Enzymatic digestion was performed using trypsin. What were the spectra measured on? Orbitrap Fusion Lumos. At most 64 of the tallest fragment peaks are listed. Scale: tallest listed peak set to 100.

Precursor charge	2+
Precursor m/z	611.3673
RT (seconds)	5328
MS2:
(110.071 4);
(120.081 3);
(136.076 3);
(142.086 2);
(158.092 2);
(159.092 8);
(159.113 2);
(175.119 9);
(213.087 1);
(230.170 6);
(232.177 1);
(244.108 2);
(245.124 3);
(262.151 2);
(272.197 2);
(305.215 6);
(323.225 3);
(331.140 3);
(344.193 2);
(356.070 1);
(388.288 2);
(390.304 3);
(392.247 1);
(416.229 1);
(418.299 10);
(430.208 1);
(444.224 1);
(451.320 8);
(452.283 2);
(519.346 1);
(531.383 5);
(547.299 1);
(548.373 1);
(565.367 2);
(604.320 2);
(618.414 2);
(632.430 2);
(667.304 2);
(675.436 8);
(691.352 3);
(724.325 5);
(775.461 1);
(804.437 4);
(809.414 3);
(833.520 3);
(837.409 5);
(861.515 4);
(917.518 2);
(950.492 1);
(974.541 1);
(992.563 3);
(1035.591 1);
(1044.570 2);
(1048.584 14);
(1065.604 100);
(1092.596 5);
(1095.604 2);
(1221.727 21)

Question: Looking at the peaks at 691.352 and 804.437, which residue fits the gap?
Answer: The gap equals 113.085 and corresponds to leucine or isoleucine (L/I), which has a residue mass of 113.084.

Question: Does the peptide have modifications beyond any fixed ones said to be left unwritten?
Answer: Modified: yes (a TMTpro tag on the N-terminus).

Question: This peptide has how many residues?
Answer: The peptide has 8 residues.

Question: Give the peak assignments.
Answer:
175.119 y1 +R
262.151 y2 +S
547.299 y4 +WV
604.320 y5 +G
691.352 y6 +S
804.437 y7 +I
418.299 b1 +[+304.2071]-L
531.383 b2 +I
618.414 b3 +S
675.436 b4 +G
861.515 b5 +W
158.092 y1-17
245.124 y2-17
344.193 y3-17
390.304 a1
833.520 a5
1221.727 precursor
331.140 int. SGW
430.208 int. SGWV
444.224 int. ISGW
159.092 W immonium
305.215 intact tag

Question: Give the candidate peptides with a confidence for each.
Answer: [+304.2071]-LISGWVSR
Assignment confidence: 99%
Other candidates: n/a

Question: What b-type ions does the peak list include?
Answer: b1, b2, b3, b4 and b5.

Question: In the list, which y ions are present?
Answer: y1, y2, y4, y5, y6 and y7.

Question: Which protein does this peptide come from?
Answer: Exportin-1 (Xpo1, Q6P5F9), residues 758 to 765.

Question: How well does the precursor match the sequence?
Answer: m/z calculated: 611.3674. Resulting error: -0.1 ppm.